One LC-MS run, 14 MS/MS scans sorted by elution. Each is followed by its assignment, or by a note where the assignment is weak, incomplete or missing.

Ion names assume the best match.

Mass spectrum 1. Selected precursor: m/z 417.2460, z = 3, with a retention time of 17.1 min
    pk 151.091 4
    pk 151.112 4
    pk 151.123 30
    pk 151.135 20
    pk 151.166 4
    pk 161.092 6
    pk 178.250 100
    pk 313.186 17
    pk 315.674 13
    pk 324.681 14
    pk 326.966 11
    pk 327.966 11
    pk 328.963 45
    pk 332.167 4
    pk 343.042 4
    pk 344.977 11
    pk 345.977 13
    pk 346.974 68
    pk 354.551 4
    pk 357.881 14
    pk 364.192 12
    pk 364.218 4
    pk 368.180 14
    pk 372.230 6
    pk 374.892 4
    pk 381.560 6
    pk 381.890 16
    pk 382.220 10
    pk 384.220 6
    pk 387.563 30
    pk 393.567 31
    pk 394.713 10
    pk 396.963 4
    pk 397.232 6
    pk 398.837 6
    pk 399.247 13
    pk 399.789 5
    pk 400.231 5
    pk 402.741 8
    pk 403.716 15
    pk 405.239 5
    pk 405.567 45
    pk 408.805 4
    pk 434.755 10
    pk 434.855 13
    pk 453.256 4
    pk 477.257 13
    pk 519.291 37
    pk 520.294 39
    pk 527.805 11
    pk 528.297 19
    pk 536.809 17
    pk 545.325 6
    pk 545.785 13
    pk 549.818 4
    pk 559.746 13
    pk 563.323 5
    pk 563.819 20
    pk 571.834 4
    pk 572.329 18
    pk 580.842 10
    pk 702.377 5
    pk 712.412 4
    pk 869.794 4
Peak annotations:
m/z 161.092: y2+
m/z 712.412: y7+
m/z 434.755: y8++
m/z 382.220: b3+
m/z 453.256: b7++
m/z 545.325: b9++
m/z 580.842: b10++
m/z 536.809: b9-NH3++
m/z 571.834: b10-H2O++
m/z 572.329: b10-NH3++
Leading candidate: QPRRPRNLAAA
Confidence: fairly high, 90%
Other possibilities: none
Theoretical neutral mass: 1248.7163 Da
Error: -0.1 ppm
Cleavages seen: 5 of 10
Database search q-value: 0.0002

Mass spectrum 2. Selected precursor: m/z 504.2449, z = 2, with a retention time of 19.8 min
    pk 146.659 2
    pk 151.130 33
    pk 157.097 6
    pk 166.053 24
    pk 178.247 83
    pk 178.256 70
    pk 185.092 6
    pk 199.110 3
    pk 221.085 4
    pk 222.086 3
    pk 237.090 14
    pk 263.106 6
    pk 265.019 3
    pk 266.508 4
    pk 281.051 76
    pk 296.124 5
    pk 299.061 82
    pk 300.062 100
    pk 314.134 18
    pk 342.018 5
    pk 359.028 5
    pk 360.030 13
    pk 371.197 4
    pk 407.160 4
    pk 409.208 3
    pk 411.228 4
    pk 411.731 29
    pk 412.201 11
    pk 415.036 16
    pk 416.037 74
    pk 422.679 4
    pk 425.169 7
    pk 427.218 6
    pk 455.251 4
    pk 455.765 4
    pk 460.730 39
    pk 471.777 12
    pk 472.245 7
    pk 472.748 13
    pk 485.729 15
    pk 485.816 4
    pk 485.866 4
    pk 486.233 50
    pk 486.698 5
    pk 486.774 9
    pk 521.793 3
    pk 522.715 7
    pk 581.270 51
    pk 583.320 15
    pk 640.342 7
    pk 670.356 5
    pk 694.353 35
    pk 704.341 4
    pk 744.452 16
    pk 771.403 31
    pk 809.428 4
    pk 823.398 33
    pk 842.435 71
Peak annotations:
m/z 166.053: y1+
m/z 237.090: y2+
m/z 425.169: y4+
m/z 581.270: y5+
m/z 694.353: y6+
m/z 823.398: y7+
m/z 412.201: y7++
m/z 460.730: y8++
m/z 185.092: b2+
m/z 314.134: b3+
m/z 427.218: b4+
m/z 583.320: b5+
m/z 670.356: b6+
m/z 771.403: b7+
m/z 842.435: b8+
m/z 407.160: y4-H2O+
m/z 296.124: b3-H2O+
m/z 409.208: b4-H2O+
m/z 157.097: a2+
m/z 472.245: parent-CH4SO++
Leading candidate: SPELRSTAM(+15.99)
Confidence: high, 99%
Other possibilities: none
Theoretical neutral mass: 1006.4753 Da
Error: -0.1 ppm
Cleavages seen: 8 of 8
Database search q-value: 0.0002

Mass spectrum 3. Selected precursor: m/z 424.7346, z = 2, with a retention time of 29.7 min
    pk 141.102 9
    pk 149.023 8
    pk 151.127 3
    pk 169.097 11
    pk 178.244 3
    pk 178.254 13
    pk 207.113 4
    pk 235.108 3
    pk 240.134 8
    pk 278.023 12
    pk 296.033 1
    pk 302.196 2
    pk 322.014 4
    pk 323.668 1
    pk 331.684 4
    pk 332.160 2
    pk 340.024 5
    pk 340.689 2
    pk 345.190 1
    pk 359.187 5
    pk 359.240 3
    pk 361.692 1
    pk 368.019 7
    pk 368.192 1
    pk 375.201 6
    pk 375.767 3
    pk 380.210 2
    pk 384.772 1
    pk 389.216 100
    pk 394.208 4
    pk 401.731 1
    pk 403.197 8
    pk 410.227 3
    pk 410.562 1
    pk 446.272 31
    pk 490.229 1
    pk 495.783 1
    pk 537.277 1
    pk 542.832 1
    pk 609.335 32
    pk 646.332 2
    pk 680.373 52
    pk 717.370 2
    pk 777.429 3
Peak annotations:
m/z 359.240: y3+
m/z 446.272: y4+
m/z 609.335: y5+
m/z 680.373: y6+
m/z 340.689: y6++
m/z 777.429: y7+
m/z 389.216: y7++
m/z 169.097: b2+
m/z 240.134: b3+
m/z 403.197: b4+
m/z 490.229: b5+
m/z 646.332: b6+
m/z 323.668: b6++
m/z 717.370: b7+
m/z 359.187: b7++
m/z 331.684: y6-H2O++
m/z 380.210: y7-H2O++
m/z 141.102: a2+
m/z 375.201: a4+
m/z 207.113: internal AY-CO
m/z 235.108: internal AY
m/z 332.160: internal PAY
Leading candidate: APAYSRAL
Confidence: high, 99%
Other possibilities: none
Theoretical neutral mass: 847.4552 Da
Error: -0.7 ppm
Cleavages seen: 7 of 7
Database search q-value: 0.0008

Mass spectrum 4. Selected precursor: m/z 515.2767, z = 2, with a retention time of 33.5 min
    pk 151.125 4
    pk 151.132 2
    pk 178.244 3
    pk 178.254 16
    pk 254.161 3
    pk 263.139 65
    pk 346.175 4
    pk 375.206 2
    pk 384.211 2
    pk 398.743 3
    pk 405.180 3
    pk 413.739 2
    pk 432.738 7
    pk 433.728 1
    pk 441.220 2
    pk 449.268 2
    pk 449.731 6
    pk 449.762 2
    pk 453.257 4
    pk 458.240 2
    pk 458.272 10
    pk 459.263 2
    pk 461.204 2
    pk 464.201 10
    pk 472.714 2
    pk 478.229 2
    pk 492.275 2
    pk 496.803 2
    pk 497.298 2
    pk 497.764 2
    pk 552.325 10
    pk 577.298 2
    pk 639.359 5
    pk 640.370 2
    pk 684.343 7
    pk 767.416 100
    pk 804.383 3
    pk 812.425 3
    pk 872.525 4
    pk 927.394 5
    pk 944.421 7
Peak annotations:
m/z 263.139: y2+
m/z 478.229: y4+
m/z 577.298: y5+
m/z 254.161: b2+
m/z 453.257: b4+
m/z 552.325: b5+
m/z 639.359: b6+
m/z 767.416: b7+
m/z 384.211: b7++
m/z 432.738: b8++
m/z 461.204: y4-NH3+
m/z 375.206: b7-H2O++
Leading candidate: RPAQVSQPF
Confidence: high, 99%
Other possibilities: none
Theoretical neutral mass: 1028.5403 Da
Error: -1.4 ppm
Cleavages seen: 6 of 8
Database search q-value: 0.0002

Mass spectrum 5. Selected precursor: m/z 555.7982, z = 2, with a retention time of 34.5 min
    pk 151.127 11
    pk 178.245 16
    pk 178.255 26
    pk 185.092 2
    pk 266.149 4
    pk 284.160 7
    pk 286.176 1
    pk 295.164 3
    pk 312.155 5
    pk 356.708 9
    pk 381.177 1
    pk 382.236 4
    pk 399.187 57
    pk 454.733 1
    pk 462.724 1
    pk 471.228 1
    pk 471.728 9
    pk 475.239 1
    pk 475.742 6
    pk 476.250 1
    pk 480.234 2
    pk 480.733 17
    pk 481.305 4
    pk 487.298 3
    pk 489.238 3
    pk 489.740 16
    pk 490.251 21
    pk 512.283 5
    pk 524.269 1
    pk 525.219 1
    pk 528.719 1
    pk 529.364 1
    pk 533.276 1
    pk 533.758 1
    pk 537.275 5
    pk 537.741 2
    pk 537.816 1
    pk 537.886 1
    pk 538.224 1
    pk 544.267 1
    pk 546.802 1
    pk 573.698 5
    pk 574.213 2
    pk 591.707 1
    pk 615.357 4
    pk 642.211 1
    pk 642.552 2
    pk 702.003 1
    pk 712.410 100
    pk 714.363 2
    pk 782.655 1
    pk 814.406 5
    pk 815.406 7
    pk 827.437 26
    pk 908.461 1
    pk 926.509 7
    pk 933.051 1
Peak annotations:
m/z 487.298: y4+
m/z 615.357: y6+
m/z 712.410: y7+
m/z 356.708: y7++
m/z 827.437: y8+
m/z 926.509: y9+
m/z 512.283: y10++
m/z 185.092: b2+
m/z 284.160: b3+
m/z 399.187: b4+
m/z 908.461: b9+
m/z 454.733: b9++
m/z 490.251: b10++
m/z 266.149: b3-H2O+
m/z 381.177: b4-H2O+
m/z 312.155: internal PVD
Leading candidate: SPVDPGARQAL
Confidence: high, 99%
Other possibilities: none
Theoretical neutral mass: 1109.5829 Da
Error: -1.0 ppm
Cleavages seen: 8 of 10
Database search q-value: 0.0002

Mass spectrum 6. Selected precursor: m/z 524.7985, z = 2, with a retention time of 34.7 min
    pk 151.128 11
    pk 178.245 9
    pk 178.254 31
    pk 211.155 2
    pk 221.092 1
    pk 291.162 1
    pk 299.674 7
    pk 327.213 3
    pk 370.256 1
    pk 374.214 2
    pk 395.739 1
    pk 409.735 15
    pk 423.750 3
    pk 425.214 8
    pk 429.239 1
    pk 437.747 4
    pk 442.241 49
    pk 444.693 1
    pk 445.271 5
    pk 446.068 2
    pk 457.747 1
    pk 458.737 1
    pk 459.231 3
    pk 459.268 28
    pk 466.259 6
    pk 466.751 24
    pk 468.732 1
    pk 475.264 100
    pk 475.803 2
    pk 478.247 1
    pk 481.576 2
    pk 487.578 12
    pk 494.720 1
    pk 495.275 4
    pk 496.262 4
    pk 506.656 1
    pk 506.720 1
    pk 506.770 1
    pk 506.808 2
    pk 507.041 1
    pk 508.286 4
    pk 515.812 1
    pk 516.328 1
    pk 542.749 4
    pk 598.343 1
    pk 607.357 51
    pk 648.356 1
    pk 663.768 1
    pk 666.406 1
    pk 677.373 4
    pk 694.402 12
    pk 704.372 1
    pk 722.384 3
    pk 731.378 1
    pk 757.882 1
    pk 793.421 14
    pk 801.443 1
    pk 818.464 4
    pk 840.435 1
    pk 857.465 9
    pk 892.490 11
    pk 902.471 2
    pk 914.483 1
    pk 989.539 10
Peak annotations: no assignments
Leading candidate: unassigned

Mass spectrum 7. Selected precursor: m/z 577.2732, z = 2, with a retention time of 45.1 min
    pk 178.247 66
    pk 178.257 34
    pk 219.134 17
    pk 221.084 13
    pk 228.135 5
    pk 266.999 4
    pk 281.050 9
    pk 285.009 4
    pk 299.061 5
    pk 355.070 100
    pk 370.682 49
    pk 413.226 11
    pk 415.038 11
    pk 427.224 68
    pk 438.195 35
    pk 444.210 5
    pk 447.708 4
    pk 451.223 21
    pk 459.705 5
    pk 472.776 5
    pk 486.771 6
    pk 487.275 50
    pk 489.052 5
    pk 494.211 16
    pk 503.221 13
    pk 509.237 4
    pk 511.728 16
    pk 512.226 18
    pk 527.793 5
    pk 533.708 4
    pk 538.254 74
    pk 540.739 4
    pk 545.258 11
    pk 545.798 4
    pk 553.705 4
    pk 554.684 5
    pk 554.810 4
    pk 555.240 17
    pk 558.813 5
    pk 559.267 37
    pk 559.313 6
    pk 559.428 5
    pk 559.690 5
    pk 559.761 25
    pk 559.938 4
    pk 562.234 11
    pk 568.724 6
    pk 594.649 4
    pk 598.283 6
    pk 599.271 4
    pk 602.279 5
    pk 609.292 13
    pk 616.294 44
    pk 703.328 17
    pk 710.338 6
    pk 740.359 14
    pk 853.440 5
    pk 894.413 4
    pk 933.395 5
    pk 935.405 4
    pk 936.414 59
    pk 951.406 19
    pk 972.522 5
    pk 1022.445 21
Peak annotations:
m/z 451.223: y4+
m/z 538.254: y5+
m/z 609.292: y6+
m/z 710.338: y7+
m/z 228.135: b2+
m/z 444.210: b4+
m/z 545.258: b5+
m/z 616.294: b6+
m/z 703.328: b7+
m/z 951.406: b9+
m/z 1022.445: b10+
m/z 598.283: b6-H2O+
m/z 599.271: b6-NH3+
m/z 933.395: b9-H2O+
Leading candidate: NLSETASTM(+15.99)AL
Confidence: high, 99%
Other possibilities: none
Theoretical neutral mass: 1152.5333 Da
Error: -1.2 ppm
Cleavages seen: 7 of 10
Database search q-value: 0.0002

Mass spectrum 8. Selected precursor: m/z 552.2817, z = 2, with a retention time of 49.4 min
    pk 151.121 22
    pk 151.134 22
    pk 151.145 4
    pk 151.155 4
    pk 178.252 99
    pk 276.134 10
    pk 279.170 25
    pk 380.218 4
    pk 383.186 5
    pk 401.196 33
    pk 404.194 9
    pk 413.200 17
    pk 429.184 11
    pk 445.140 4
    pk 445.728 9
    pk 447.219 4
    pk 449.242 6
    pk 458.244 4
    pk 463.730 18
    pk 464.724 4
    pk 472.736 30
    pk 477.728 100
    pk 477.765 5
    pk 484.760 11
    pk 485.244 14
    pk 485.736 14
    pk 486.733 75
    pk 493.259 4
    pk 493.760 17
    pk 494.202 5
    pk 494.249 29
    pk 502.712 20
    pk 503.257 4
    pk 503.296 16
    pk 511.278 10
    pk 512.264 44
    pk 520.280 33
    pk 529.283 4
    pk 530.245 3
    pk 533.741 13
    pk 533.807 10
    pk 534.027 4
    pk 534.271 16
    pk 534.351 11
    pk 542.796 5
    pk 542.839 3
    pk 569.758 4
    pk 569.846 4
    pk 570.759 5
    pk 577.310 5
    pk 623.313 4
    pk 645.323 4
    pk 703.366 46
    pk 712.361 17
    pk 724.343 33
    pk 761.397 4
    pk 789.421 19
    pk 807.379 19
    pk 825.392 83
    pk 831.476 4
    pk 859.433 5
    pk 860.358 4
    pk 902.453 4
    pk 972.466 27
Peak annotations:
m/z 279.170: y2+
m/z 380.218: y3+
m/z 703.366: y6+
m/z 401.196: b3+
m/z 724.343: b6+
m/z 825.392: b7+
m/z 413.200: b7++
m/z 972.466: b8+
m/z 486.733: b8++
m/z 383.186: b3-H2O+
m/z 761.397: b7-CH4SO+
m/z 807.379: b7-H2O+
m/z 404.194: b7-H2O++
m/z 477.728: b8-H2O++
m/z 520.280: parent-CH4SO++
m/z 577.310: internal PRPPE
Leading candidate: M(+15.99)PRPPETFL
Confidence: high, 99%
Other possibilities: none
Theoretical neutral mass: 1102.5481 Da
Error: +0.7 ppm
Cleavages seen: 4 of 8
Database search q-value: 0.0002

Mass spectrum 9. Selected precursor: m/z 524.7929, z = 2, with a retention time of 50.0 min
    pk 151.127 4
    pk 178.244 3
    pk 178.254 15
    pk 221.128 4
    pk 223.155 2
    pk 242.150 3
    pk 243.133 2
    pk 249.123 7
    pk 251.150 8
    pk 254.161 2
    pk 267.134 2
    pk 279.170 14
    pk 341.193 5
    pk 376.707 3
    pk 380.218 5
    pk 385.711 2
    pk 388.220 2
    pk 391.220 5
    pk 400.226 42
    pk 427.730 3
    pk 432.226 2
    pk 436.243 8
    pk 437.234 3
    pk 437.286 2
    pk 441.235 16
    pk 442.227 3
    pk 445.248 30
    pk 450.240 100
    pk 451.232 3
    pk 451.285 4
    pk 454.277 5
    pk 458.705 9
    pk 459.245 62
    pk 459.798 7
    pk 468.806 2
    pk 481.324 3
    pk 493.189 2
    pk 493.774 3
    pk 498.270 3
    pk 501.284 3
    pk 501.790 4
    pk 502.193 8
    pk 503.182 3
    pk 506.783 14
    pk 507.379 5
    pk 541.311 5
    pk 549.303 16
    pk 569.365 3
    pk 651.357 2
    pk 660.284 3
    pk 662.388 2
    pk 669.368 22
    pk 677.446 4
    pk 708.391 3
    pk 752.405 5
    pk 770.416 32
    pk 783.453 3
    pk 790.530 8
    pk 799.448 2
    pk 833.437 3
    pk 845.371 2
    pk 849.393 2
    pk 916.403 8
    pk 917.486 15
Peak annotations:
m/z 279.170: y2+
m/z 380.218: y3+
m/z 708.391: y6+
m/z 341.193: b3+
m/z 454.277: b4+
m/z 541.311: b5+
m/z 669.368: b6+
m/z 770.416: b7+
m/z 385.711: b7++
m/z 917.486: b8+
m/z 459.245: b8++
m/z 651.357: b6-H2O+
m/z 752.405: b7-H2O+
m/z 376.707: b7-H2O++
m/z 450.240: b8-H2O++
m/z 221.128: internal TF-CO
m/z 249.123: internal TF
m/z 254.161: internal PR
Leading candidate: SPRLSQTFL
Confidence: high, 99%
Other possibilities: none
Theoretical neutral mass: 1047.5713 Da
Error: -0.0 ppm
Cleavages seen: 6 of 8
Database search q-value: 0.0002

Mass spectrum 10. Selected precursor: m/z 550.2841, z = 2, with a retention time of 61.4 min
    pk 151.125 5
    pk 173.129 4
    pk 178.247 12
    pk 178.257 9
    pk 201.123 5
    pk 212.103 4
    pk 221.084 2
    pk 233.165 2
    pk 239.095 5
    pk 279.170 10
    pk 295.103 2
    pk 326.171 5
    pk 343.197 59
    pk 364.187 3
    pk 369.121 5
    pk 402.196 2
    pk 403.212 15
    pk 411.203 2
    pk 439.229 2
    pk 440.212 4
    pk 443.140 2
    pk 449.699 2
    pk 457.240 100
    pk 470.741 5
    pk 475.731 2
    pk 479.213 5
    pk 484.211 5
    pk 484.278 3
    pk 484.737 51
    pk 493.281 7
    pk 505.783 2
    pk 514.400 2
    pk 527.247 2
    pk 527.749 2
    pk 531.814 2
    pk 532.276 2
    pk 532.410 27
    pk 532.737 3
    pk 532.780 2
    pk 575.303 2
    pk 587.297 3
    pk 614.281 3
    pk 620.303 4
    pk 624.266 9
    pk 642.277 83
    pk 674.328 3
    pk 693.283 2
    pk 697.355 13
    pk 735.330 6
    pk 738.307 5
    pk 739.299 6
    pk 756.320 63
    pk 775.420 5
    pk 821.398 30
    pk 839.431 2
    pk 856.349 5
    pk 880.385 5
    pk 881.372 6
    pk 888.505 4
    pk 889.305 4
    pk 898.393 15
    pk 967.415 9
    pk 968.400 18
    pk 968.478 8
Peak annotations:
m/z 279.170: y2+
m/z 697.355: y6+
m/z 403.212: b3+
m/z 587.297: b5+
m/z 674.328: b6+
m/z 821.398: b7+
m/z 411.203: b7++
m/z 484.737: b8++
m/z 402.196: b7-H2O++
m/z 475.731: b8-H2O++
Leading candidate: RVM(+15.99)PSSFFL
Confidence: high, 99%
Other possibilities: none
Theoretical neutral mass: 1098.5532 Da
Error: +0.4 ppm
Cleavages seen: 5 of 8
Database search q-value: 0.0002
Probable second peptide in the scan: SLYDYNPNL/2 at m/z 549.76, with b2+ 201.123, y3+ 343.197, b3+ 364.187, y4+ 457.240, b4+ 479.213, y5+ 620.303, b5+ 642.277, y6+ 735.330, b6+ 756.320, y7+ 898.393, b8+ 967.415

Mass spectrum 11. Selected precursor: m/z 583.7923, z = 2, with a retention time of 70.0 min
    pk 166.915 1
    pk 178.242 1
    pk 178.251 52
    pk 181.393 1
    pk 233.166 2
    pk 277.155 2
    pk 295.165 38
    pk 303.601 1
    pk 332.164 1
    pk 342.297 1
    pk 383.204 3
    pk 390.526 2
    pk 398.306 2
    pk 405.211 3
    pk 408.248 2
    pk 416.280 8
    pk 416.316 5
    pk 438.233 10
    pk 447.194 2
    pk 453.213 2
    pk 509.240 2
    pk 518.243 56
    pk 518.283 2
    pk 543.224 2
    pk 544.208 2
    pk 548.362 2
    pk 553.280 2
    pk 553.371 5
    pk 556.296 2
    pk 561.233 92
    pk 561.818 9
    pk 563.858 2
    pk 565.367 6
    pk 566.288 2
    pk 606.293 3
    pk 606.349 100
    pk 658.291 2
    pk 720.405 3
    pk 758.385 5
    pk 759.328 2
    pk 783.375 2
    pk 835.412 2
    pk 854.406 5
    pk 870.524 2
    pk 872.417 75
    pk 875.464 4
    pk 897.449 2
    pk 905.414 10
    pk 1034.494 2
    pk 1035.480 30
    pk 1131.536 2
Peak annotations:
m/z 295.165: y2+
m/z 408.248: y3+
m/z 606.349: y5+
m/z 835.412: y7+
m/z 332.164: b3+
m/z 447.194: b4+
m/z 561.233: b5+
m/z 658.291: b6+
m/z 759.328: b7+
m/z 872.417: b8+
m/z 1035.480: b9+
m/z 277.155: y2-H2O+
m/z 543.224: b5-H2O+
m/z 544.208: b5-NH3+
m/z 854.406: b8-H2O+
Leading candidate: ALM(+15.99)DNPTLYL
Confidence: high, 99%
Other possibilities: none
Theoretical neutral mass: 1165.5689 Da
Error: +1.0 ppm
Cleavages seen: 7 of 9
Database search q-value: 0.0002

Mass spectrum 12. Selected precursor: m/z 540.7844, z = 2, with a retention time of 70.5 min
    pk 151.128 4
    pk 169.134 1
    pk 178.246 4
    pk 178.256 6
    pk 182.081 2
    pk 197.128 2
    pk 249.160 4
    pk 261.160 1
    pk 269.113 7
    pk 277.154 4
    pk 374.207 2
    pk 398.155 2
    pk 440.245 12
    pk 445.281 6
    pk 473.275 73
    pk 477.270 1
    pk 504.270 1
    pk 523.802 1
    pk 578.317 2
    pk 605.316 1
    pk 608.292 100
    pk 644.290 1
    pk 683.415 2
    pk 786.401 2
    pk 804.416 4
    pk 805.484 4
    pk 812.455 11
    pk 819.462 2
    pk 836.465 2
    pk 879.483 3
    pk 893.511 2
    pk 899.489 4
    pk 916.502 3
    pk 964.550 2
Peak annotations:
m/z 182.081: y1+
m/z 269.113: y2+
m/z 398.155: y3+
m/z 608.292: y5+
m/z 804.416: y7+
m/z 277.154: b2+
m/z 374.207: b3+
m/z 473.275: b4+
m/z 683.415: b6+
m/z 812.455: b7+
m/z 899.489: b8+
m/z 786.401: y7-H2O+
m/z 249.160: a2+
m/z 445.281: a4+
m/z 169.134: internal PV-CO
m/z 197.128: internal PV
Leading candidate: LYPVPLESY
Confidence: high, 99%
Other possibilities: none
Theoretical neutral mass: 1079.5539 Da
Error: +0.3 ppm
Cleavages seen: 6 of 8
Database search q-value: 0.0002

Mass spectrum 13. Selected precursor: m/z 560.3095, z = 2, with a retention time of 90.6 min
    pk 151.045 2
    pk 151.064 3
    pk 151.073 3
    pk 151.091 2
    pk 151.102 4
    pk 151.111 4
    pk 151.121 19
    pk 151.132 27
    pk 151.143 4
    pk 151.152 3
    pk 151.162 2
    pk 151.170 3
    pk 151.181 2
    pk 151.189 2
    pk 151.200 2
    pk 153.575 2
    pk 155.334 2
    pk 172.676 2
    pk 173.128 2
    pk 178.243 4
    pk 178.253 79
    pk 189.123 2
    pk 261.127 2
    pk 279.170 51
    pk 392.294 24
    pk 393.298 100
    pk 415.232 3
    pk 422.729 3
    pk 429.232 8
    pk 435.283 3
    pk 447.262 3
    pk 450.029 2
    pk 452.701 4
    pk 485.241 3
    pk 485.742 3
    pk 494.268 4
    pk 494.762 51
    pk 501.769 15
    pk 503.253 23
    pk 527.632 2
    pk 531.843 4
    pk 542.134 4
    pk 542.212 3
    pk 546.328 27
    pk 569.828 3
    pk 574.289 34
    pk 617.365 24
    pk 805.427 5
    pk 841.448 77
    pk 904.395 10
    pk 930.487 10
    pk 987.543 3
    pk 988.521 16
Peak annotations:
m/z 279.170: y2+
m/z 546.328: y5+
m/z 617.365: y6+
m/z 261.127: b2+
m/z 503.253: b4+
m/z 574.289: b5+
m/z 841.448: b8+
m/z 988.521: b9+
m/z 485.241: b4-H2O+
m/z 415.232: internal PGIF
Leading candidate: M(+15.99)LLEAPGIFL
Confidence: high, 99%
Other possibilities: none
Theoretical neutral mass: 1118.6046 Da
Error: -0.1 ppm
Cleavages seen: 5 of 9
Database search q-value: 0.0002

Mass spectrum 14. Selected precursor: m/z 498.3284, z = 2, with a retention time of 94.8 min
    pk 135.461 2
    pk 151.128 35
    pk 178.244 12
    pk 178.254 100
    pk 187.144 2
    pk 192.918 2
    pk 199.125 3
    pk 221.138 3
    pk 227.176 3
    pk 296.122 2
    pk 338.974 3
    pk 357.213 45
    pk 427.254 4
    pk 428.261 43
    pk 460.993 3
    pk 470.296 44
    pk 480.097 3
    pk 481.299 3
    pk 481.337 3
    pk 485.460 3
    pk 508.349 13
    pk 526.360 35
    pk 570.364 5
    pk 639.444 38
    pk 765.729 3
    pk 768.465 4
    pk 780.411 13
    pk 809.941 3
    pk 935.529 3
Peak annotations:
m/z 357.213: y3+
m/z 470.296: y4+
m/z 227.176: b2+
m/z 526.360: b5+
m/z 639.444: b6+
m/z 508.349: b5-H2O+
Leading candidate: LLLSVLPQL
Confidence: fairly high, 90%
Other possibilities: none
Theoretical neutral mass: 994.6427 Da
Error: -0.4 ppm
Cleavages seen: 3 of 8
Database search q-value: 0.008

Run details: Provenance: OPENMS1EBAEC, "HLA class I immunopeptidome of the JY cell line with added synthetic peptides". Organism(s): Homo sapiens. Prep note: protease digestion skipped. Fragmentation type: CID.